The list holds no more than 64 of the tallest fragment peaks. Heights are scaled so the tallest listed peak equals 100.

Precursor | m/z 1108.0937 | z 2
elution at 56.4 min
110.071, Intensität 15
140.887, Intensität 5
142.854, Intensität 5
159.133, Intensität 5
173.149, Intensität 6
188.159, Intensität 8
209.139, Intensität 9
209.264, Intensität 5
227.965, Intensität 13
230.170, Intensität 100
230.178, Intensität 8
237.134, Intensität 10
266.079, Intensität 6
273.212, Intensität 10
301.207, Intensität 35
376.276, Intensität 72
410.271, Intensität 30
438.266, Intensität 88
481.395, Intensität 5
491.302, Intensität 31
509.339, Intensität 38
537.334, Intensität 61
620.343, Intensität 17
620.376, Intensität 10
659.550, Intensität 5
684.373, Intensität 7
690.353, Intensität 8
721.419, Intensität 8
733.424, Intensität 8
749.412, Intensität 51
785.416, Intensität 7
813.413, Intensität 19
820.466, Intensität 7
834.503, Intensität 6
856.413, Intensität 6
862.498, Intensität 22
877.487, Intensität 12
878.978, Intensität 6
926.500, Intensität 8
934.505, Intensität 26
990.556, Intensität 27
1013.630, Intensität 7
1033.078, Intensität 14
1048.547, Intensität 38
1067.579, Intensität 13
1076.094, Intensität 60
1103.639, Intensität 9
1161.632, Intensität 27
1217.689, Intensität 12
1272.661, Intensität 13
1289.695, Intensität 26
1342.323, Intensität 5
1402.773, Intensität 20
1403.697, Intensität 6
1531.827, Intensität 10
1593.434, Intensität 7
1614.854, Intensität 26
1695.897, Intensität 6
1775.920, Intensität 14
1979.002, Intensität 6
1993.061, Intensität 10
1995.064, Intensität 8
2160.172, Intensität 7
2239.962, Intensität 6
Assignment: (tmt)-AHVM(ox)EIQLNGGSIEDK(tmt) [0.99]
Mass error: +0.4 ppm
Intensity explained: 83%
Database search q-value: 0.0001
Neutral mass: 2214.173 Da
Order taken from the database: none
Assigned peaks: 110.071 is imm H, 209.139 is internal HV-CO, 230.170 is intact tag, 237.134 is internal HV, 273.212 is a1, 301.207 is b1, 376.276 is y1, 410.271 is a2, 438.266 is b2, 491.302 is y2, 509.339 is a3, 537.334 is b3, 620.343 is y3, 620.376 is b4-CH4SO, 684.373 is b4, 733.424 is y4, 749.412 is b5-CH4SO, 785.416 is a5, 813.413 is b5, 820.466 is y5, 862.498 is b6-CH4SO, 877.487 is y6, 926.500 is b6, 934.505 is y7, 990.556 is b7-CH4SO, 1048.547 is y8, 1076.094 is parent-CH4SO(2+), 1103.639 is b8-CH4SO, 1161.632 is y9, 1217.689 is b9-CH4SO, 1272.661 is y10-NH3, 1289.695 is y10, 1402.773 is y11, 1531.827 is y12, 1614.854 is y13-CH4SO, 1775.920 is b15-CH4SO

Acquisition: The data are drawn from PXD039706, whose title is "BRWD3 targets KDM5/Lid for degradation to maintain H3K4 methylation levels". Taxonomy: Drosophila melanogaster. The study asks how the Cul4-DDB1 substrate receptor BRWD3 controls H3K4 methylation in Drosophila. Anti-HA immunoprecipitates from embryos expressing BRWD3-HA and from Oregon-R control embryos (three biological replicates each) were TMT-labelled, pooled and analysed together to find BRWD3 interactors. The protein sample was treated with trypsin for digestion. The instrument was Orbitrap Fusion, and the fragmentation method was HCD.